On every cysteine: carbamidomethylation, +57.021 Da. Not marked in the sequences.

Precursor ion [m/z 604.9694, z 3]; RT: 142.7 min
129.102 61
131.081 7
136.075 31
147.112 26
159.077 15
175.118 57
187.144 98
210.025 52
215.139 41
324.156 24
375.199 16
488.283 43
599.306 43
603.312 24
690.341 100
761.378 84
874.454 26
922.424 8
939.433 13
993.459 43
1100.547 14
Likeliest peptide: SALEQSPPELASDIAER
Probability: 0.99
Modifications: none
Formula: C76H125N21O30
Precursor mass error: -2.1 ppm
Bonds covered: 10 of 16
From protein: Cell shape-determining protein MreB (mreB, Q88PB7)
Residues: 298-314
Observed mass: 1811.886 Da
Identified fragments: y(1) = 175.118, y(3) = 375.199, y(4) = 488.283, y(5) = 603.312, y(6) = 690.341, y(7) = 761.378, y(8) = 874.454, y(10) = 1100.547, y(11)++ = 599.306, b(2) = 159.077, b(9) = 939.433, b(9)-NH3 = 922.424, a(2) = 131.081, int(PPE) = 324.156

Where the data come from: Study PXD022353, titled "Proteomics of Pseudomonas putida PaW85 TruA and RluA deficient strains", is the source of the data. Sample species: Pseudomonas putida KT2440. Sample details: strain: PaW85 (KT2440 isogenic); material: whole cells; genotype: wild type; medium: M9 glucose + casamino acids; time: mid-log phase. Digest: trypsin. Mass spectrometer used: LTQ Orbitrap XL.